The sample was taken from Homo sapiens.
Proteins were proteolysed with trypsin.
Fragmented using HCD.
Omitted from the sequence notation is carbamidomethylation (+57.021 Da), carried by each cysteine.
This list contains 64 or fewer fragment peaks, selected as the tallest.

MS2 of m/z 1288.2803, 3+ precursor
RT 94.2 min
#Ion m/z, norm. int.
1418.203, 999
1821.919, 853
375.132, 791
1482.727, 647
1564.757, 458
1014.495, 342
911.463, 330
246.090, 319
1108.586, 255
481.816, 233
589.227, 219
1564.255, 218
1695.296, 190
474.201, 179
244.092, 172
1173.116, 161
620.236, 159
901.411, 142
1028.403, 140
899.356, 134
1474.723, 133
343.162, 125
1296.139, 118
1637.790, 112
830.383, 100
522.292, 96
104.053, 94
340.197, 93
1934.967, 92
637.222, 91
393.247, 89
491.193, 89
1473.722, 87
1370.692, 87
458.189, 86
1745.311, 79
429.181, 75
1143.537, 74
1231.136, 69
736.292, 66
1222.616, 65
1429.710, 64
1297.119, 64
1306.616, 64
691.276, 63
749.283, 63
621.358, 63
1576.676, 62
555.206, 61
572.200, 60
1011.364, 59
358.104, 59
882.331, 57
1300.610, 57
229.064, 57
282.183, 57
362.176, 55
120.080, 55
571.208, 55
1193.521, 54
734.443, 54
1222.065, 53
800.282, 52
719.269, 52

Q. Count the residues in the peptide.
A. It contains 32 residues.

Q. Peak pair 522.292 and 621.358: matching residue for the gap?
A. Observed 99.066, residue mass 99.068, matched to valine (V).

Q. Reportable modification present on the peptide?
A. None.

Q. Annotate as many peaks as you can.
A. y(3) +FVK (393.247); y(4) +E (522.292); y(5) +V (621.358); y(6) +L (734.443); y(10) (1222.616); y(12) +PY (1482.727); y(15) +PNK (1821.919); y(15)++ (911.463); y(19)++ (1108.586); y(20)++ +E (1173.116); y(22)++ +MD (1296.139); y(24)++ +PF (1418.203); y(26)++ +YE (1564.255); y(27)++ +F (1637.790); y(28)++ +D (1695.296); b(2) +MN (246.090); b(3) +E (375.132); b(4) +V (474.201); b(5) +D (589.227); b(6) +F (736.292); b(7) +Y (899.356); b(8) +E (1028.403); y(25)-H2O++ (1473.722); b(2)-NH3 (229.064); b(3)-NH3 (358.104); b(5)-H2O (571.208); b(5)-NH3 (572.200); b(6)-NH3 (719.269); b(7)-NH3 (882.331); b(8)-NH3 (1011.364); internal NE (244.092); internal PNK (340.197); internal NEV (343.162); internal NEVD (458.189); internal PFMD (491.193); internal DFYE (555.206); internal PFMDE (620.236); imm M (104.053); imm F (120.080); y(26)++ isotope (1564.757)

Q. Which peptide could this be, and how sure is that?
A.
* MNEVDFYEPFMDEPIAIPNKPYTEEELVEFVK, probability 0.99

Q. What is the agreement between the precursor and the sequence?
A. The theoretical m/z is 1288.2755, which gives an error of +3.8 ppm.

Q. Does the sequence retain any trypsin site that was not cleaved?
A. No.

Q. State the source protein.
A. Calsequestrin-2 (CASQ2, O14958), residues 211 to 242.

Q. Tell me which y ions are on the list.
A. y3, y4, y5, y6, y10, y12, y15, y19, y20, y22, y24, y26, y27 and y28.